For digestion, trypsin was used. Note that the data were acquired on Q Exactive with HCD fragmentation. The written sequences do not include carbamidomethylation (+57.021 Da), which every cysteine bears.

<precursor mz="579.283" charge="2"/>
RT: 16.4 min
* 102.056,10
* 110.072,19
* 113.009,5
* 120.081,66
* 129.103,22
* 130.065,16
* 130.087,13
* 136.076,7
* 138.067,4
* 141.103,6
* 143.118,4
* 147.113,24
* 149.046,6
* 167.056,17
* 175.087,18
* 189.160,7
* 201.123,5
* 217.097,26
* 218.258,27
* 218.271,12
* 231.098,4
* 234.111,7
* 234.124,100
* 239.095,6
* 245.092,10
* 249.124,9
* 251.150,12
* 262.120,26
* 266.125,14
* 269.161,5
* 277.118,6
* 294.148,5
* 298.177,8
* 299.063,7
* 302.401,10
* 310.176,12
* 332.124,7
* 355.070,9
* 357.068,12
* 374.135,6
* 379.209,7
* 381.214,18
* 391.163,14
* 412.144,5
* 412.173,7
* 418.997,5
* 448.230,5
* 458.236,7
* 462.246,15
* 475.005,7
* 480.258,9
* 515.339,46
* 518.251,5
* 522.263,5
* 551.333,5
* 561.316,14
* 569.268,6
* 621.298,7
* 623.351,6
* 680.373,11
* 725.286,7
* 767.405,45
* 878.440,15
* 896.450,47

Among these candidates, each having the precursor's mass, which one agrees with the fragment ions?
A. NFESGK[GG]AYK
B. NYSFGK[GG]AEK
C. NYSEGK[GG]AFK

A (NFESGK[GG]AYK). b and y ions with a match: 10 for A, 2 for B and 2 for C.

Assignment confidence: 0.99
Matched peaks:
147.113: y1
310.176: y2
381.214: y3
623.351: y4
680.373: y5
767.405: y6
896.450: y7
522.263: y8 2+
262.120: b2
391.163: b3
129.103: y1-H2O
130.087: y1-NH3
878.440: y7-H2O
245.092: b2-NH3
374.135: b3-NH3
234.124: a2
249.124: internal FE-CO
277.118: internal FE
458.236: internal SGK[GG]A
102.056: imm. E
120.081: imm. F
136.076: imm. Y